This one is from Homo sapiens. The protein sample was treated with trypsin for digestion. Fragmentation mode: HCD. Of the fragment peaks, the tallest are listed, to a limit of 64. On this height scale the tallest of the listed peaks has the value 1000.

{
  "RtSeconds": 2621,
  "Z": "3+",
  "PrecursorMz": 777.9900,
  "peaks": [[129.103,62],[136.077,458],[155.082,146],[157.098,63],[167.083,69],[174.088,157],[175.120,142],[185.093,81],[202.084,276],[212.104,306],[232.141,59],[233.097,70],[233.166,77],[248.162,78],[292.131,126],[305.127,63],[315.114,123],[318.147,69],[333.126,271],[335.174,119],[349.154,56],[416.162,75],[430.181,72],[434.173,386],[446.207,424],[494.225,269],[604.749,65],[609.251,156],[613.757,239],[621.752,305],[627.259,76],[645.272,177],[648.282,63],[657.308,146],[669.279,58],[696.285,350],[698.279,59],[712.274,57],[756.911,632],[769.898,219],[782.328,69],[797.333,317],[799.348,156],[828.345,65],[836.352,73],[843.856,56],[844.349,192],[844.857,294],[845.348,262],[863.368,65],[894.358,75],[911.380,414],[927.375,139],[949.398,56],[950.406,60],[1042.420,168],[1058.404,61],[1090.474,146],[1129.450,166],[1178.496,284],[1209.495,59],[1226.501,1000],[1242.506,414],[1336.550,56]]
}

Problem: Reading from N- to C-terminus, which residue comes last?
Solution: R = arginine.

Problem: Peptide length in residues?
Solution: 21 residues long.

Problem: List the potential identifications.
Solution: NSMTPNPGYQPSM(+15.99)NTSDMMGR
Conf.: very likely
Alternatives: none found

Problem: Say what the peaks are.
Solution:
- immonium Y, 136.077
- internal PG, 155.082
- internal PS-28, 157.098
- internal PS-18, 167.083
- a2, 174.088
- y1, 175.120
- internal PS, 185.093
- b2, 202.084
- internal PN, 212.104
- y2, 232.141
- internal MT, 233.097
- internal YQ, 292.131
- y5(2+), 305.127
- b3-18, 315.114
- internal PGY, 318.147
- b3, 333.126
- internal GYQ, 349.154
- b4-18, 416.162
- b4, 434.173
- internal PGYQ, 446.207
- y4, 494.225
- y5, 609.251
- y11(2+), 621.752
- b6-18, 627.259
- b6, 645.272
- internal PNPGYQ, 657.308
- y6, 696.285
- b8-17, 782.328
- y7, 797.333
- b8, 799.348
- y15(2+), 844.349
- y15(2+) iso1, 844.857
- y8-17, 894.358
- y8, 911.380
- y9, 1058.404
- b10, 1090.474
- y11-64, 1178.496
- y11, 1242.506

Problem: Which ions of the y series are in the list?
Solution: y1, y2, y4, y5, y6, y7, y8, y9, y11 and y15.

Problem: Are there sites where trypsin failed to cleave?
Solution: No missed sites.

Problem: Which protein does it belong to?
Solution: AT-rich interactive domain-containing protein 1A (ARID1A, O14497), residues 1203 to 1223.

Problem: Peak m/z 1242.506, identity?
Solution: The ion y11 gives the peak at m/z 1242.506; it corresponds to the last 11 residues (PSMNTSDMMGR), charge 1+.